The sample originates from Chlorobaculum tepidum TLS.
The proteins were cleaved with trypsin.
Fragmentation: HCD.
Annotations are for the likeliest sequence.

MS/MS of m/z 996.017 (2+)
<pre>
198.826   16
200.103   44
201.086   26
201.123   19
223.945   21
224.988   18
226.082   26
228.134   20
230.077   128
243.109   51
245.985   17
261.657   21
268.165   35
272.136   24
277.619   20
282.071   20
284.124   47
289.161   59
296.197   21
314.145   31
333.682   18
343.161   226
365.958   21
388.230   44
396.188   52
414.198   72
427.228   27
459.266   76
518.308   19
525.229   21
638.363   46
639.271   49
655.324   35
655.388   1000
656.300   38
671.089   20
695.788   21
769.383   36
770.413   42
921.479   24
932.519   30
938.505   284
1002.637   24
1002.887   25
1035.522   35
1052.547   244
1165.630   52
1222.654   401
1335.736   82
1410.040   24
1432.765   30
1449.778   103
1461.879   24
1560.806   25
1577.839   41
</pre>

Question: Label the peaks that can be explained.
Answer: 200.103 = internal AQ, 228.134 = internal NI, 230.077 = b(2), 243.109 = internal QN, 268.165 = internal PVA, 272.136 = y(2)-17, 284.124 = internal PAD, 289.161 = y(2), 314.145 = internal AQN, 343.161 = b(3), 388.230 = y(3), 396.188 = b(4)-18, 414.198 = b(4), 427.228 = internal LAQN, 459.266 = y(4), 525.229 = b(5)-17, 638.363 = y(6)-17, 639.271 = b(6)-17, 655.388 = y(6), 656.300 = b(6), 769.383 = b(7), 770.413 = y(7), 921.479 = b(9)-18, 938.505 = y(9), 1035.522 = b(10)-18, 1052.547 = y(10), 1165.630 = y(11), 1222.654 = y(12), 1335.736 = y(13), 1432.765 = y(14)-17, 1449.778 = y(14), 1560.806 = y(15)-17, 1577.839 = y(15)

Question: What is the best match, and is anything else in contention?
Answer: NDLAQNIGINPADPVAVNR
Confidence: high, 99%

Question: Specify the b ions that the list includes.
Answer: b2, b3, b4, b6 and b7.

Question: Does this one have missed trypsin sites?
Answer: Zero missed sites.

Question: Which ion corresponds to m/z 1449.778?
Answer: The m/z 1449.778 peak is y(14), meaning the last 14 residues (NIGINPADPVAVNR), charge 1+.

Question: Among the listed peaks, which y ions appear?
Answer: y2, y3, y4, y6, y7, y9, y10, y11, y12, y13, y14 and y15.